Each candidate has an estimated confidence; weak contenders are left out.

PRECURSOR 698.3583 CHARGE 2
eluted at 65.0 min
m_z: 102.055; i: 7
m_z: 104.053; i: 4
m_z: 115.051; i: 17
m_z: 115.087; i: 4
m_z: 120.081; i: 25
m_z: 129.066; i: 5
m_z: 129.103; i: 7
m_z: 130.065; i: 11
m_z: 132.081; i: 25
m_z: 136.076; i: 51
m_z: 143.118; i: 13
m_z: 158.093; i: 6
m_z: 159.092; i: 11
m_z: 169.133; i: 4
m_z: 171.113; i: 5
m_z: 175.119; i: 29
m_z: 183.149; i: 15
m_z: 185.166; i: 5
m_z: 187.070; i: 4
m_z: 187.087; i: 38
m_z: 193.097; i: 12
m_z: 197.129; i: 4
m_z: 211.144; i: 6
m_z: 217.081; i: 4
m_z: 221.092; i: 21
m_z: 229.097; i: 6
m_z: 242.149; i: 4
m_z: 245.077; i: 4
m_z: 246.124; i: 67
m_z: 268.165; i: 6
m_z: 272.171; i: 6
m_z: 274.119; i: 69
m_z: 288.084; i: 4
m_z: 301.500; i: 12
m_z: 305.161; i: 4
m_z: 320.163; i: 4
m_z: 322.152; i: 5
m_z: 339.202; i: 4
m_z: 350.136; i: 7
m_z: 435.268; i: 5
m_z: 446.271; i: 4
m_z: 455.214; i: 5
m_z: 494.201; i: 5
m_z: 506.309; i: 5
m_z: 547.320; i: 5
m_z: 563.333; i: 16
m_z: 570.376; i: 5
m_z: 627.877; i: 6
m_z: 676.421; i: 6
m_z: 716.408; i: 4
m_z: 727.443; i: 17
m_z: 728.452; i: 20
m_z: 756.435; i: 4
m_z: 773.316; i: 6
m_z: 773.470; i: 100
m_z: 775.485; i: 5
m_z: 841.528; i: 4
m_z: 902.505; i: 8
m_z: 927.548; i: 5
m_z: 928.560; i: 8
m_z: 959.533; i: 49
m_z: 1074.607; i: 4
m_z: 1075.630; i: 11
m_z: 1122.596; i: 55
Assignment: SWYGEPLGALFR
Match probability: 0.99
Modified residues: none
Elemental formula: C67H94N16O17
Theoretical neutral mass: 1394.6983 Da
Mass error: +2.7 ppm
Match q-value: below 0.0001
Protein match: DNA-binding protein (OGH68_18700, A0ABY6I8H5)
Stretches of unproven order: S1-W2, L10-F11
What each peak is: 102.055 (imm(E)), 120.081 (imm(F)), 129.066 (int(GA)), 136.076 (imm(Y)), 143.118 (int(LG-CO)), 158.093 (y1-NH3), 159.092 (imm(W)), 171.113 (int(LG)), 175.119 (y1), 183.149 (int(PL-CO)), 187.070 (int(GE)), 193.097 (int(YG-CO)), 211.144 (int(PL)), 221.092 (int(YG)), 242.149 (int(LGA)), 246.124 (a2), 268.165 (int(PLG)), 274.119 (b2), 305.161 (y2-NH3), 339.202 (int(PLGA)), 350.136 (int(YGE)), 435.268 (y3), 494.201 (b4), 506.309 (y4), 563.333 (y5), 676.421 (y6), 756.435 (y7-NH3), 773.470 (y7), 902.505 (y8), 959.533 (y9), 1122.596 (y10)

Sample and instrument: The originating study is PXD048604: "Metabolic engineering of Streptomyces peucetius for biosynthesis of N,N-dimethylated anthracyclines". The sample analysed here came from Streptomyces peucetius subsp. caesius. The digest was prepared with trypsin. Instrument: Q Exactive HF, HCD.